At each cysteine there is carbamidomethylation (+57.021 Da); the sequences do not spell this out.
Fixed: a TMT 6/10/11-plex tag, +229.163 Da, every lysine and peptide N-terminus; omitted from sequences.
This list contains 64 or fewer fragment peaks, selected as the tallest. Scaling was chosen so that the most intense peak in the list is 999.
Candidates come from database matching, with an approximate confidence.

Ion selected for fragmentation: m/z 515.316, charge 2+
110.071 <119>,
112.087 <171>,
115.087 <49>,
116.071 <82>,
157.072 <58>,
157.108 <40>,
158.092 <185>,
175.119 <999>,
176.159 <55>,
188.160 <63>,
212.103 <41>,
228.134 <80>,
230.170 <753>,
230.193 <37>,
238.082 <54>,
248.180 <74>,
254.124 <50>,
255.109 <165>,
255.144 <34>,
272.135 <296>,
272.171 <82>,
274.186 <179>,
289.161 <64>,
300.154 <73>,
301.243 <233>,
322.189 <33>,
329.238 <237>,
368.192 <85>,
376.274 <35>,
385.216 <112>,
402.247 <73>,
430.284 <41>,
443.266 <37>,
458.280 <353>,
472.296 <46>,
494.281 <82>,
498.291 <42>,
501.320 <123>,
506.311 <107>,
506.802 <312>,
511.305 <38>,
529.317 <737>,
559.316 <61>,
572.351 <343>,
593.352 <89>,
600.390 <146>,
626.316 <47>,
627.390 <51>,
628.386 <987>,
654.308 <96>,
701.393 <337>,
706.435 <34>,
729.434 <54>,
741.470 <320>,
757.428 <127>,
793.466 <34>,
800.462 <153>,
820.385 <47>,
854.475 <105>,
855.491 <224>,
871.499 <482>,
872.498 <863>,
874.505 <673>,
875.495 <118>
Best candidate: VEAVLNR
Reliability: confident
Alternatives: none found
Modifications: only the fixed ones; Formula: C42[13C]4H81N12[15N]O13; Calculated mass: 1028.6181 Da; Intensity explained: 59%; Cleavages seen: 6 of 6; Protein match: Collagen alpha-3(VI) chain (COL6A3, P15989); Residues: 1867-1873; Protein's organism: Gallus gallus; Precursor neutral mass: 1028.617 Da
Peak annotations: y1 at 175.119; y2 at 289.161; y3 at 402.247; y5 at 572.351; y6 at 701.393; b1 at 329.238; b2 at 458.280; b3 at 529.317; b4 at 628.386; b5 at 741.470; y1-H2O at 157.108; y1-NH3 at 158.092; y2-NH3 at 272.135; y3-NH3 at 385.216; b3-H2O at 511.305; a1 at 301.243; a2 at 430.284; a4 at 600.390; parent-H2O 2+ at 506.311; parent-NH3 2+ at 506.802; int(LN) at 228.134; int(EAV) at 300.154; imm. R-NH3 at 112.087; intact tag at 230.170

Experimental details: This sample is of Gallus gallus origin. The sample: strain: specific-pathogen-free chicken; material: bursa of Fabricius; fraction: 5. Digest: trypsin. Spectra were acquired by HCD fragmentation; the instrument was Q Exactive Plus.